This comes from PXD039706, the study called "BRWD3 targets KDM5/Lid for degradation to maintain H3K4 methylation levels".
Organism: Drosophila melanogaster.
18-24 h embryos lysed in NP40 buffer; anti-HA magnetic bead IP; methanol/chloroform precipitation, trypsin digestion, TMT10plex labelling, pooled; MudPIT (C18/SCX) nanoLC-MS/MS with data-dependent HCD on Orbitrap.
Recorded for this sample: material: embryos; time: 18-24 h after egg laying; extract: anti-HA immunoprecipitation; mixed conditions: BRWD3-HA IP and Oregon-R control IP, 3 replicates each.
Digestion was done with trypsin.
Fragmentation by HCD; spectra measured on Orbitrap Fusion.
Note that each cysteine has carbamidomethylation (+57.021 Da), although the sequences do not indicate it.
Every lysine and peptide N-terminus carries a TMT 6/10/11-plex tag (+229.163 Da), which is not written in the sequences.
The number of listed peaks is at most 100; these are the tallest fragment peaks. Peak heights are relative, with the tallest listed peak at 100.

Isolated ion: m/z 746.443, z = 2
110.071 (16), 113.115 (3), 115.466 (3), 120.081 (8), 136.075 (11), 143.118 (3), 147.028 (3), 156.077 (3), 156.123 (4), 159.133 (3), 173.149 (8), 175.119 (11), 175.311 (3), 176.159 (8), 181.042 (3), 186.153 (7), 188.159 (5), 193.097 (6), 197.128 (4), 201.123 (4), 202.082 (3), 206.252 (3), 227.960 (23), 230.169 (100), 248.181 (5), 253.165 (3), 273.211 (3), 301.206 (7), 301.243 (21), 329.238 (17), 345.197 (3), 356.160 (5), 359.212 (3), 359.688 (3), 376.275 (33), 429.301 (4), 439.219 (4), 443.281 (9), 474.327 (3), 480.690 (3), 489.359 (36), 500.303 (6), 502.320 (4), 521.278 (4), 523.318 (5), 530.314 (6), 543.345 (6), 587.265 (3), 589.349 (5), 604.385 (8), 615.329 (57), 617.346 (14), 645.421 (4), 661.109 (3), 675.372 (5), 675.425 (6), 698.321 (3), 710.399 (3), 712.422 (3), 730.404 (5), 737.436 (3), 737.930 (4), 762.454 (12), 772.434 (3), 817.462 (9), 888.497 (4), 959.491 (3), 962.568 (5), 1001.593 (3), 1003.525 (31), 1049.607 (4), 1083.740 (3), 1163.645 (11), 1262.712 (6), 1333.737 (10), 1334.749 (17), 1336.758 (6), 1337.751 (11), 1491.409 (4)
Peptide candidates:
* VNSSLSADIK | 0.99
Monoisotopic mass: 1490.8710 Da; Bonds covered: 9 of 9; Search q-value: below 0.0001; Protein match: protein O-GlcNAcase (Oga, Q9VDC9); Taxon: Drosophila melanogaster; Order taken from the database: none
Peak identities:
* 376.275 = y1+
* 489.359 = y2+
* 604.385 = y3+
* 675.425 = y4+
* 762.454 = y5+
* 962.568 = y7+
* 1049.607 = y8+
* 1163.645 = y9+
* 329.238 = b1+
* 443.281 = b2+
* 530.314 = b3+
* 617.346 = b4+
* 817.462 = b6+
* 888.497 = b7+
* 1003.525 = b8+
* 712.422 = b5-H2O+
* 301.243 = a1+
* 502.320 = a3+
* 589.349 = a4+
* 737.436 = precursor-H2O++
* 737.930 = precursor-NH3++
* 230.169 = whole tag